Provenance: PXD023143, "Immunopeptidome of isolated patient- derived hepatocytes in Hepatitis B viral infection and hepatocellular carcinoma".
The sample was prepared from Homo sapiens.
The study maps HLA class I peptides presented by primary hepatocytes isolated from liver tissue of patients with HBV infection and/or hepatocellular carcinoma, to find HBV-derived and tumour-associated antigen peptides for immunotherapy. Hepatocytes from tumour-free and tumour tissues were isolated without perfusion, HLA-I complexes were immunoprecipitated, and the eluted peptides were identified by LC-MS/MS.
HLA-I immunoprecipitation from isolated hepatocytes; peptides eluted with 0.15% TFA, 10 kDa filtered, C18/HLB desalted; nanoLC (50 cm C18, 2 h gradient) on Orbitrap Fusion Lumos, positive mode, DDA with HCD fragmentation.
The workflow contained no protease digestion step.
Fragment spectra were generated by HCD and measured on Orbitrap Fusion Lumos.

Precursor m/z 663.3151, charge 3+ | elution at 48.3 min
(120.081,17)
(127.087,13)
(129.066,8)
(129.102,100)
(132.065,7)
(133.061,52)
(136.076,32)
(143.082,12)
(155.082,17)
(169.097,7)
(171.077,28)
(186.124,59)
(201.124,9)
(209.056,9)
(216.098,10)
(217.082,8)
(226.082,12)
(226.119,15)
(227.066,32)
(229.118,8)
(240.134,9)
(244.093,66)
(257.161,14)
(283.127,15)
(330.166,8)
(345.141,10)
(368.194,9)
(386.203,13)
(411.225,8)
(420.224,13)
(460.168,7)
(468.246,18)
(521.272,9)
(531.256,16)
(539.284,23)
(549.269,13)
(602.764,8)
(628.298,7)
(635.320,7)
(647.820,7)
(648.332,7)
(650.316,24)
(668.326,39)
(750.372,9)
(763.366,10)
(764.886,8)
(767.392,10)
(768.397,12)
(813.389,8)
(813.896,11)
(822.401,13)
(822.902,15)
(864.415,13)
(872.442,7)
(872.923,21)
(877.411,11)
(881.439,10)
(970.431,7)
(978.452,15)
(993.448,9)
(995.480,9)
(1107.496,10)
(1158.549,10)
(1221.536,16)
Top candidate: DQTDLEKYNNVEAGKYT
Estimated confidence: 0.99
Not ruled out: n/a
Mods: none
Chemical formula: C85H130N22O33
Calculated monoisotopic mass: 1986.9171 Da
Mass error: +3.2 ppm
Backbone bonds with an ion: 12 of 16
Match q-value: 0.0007
Protein match: Hydroxymethylglutaryl-CoA synthase, mitochondrial (HMGCS2, P54868)
Organism: Homo sapiens
Neutral mass: 1986.923 Da
Order not shown by the fragments: D1-Q2, L5-K7, Y16-T17
Peak labels:
b(2) 244.093
internal GK 186.124
y(6) 668.326
b(2)-NH3 227.066
imm Y 136.076
y(6)-H2O 650.316
y(5) 539.284
y(15)^2 872.923
y(4) 468.246
b(10) 1221.536
y(2) 283.127
y(9)-NH3 978.452
y(14)^2 isotope 822.902
internal AGK 257.161
y(8)-NH3 864.415
internal AGKY 420.224
y(14)^2 822.401
internal EAGK 386.203
b(2)-H2O 226.082
y(14)-H2O^2 isotope 813.896
y(8) 881.439
y(10) 1158.549
b(9) 1107.496
b(3) 345.141
y(7) 767.392
a(2) 216.098
y(5)-H2O 521.272
internal DL-CO 201.124
y(9) 995.480
b(8) 993.448
y(7)-NH3 750.372
internal DL 229.118
internal AG 129.066
y(13)^2 764.886
internal TD 217.082
y(14)-H2O^2 813.389
internal TDL 330.166
y(3) 411.225
b(10)-NH3^2 602.764
b(4) 460.168